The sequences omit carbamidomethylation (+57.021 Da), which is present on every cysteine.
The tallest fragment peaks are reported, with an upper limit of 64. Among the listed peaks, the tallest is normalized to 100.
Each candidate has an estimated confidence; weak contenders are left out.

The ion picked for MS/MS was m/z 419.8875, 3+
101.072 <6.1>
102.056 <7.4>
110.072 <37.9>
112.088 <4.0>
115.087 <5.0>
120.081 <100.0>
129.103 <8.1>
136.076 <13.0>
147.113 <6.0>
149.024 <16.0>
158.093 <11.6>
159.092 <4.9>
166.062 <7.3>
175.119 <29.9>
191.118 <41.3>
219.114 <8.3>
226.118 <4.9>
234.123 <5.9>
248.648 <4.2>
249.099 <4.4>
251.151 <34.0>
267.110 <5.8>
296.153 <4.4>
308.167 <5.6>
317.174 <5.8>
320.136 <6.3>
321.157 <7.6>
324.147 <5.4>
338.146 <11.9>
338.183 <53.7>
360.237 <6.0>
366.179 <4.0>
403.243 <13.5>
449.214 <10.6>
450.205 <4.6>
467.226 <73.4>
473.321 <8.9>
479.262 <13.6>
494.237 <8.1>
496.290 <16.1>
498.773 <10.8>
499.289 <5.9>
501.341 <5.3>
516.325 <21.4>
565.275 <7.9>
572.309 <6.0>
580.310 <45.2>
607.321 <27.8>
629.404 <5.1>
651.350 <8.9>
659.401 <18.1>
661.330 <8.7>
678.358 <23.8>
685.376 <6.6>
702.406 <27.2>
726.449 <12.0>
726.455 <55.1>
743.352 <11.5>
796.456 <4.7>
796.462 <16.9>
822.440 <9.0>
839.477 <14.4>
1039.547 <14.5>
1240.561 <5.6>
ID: AFAEHWLGK[Carbamyl]R (prob. 0.90)
Elemental formula: C58H84N18O14 | Calculated monoisotopic mass: 1256.6414 Da | Mass error: -0.6 ppm | Cleavages seen: 5 of 9 | Protein match: Succinate--CoA ligase [ADP-forming] subunit beta (sucC, A0A144D5Q5) | Residues: 71-80 | Order taken from the database: A1-F2, A3-H5, G8-K9
Assignments: 175.119: y1, 403.243: y3, 516.325: y4, 702.406: y5, 1039.547: y8, 219.114: b2, 158.093: y1-NH3, 685.376: y5-NH3, 822.440: y6-NH3, 191.118: a2, 320.136: internal AEH-H2O, 338.146: internal AEH, 102.056: imm E, 110.072: imm H, 112.088: imm R-NH3, 120.081: imm F, 159.092: imm W
Probable co-eluting peptide: IHLDQALEYR/3 at m/z 419.89, with 251.151: b2, 338.183: y2, 467.226: y3, 479.262: b4, 580.310: y4, 607.321: b5, 651.350: y5, 678.358: b6

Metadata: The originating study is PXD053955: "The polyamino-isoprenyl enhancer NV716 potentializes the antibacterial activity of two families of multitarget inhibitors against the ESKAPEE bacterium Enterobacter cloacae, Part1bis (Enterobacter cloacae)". Sample: Enterobacter cloacae. Digestion of the proteins employed trypsin. For these measurements the instrument was Q Exactive Plus. Charge deconvolution was applied to those fragments whose charge was readable.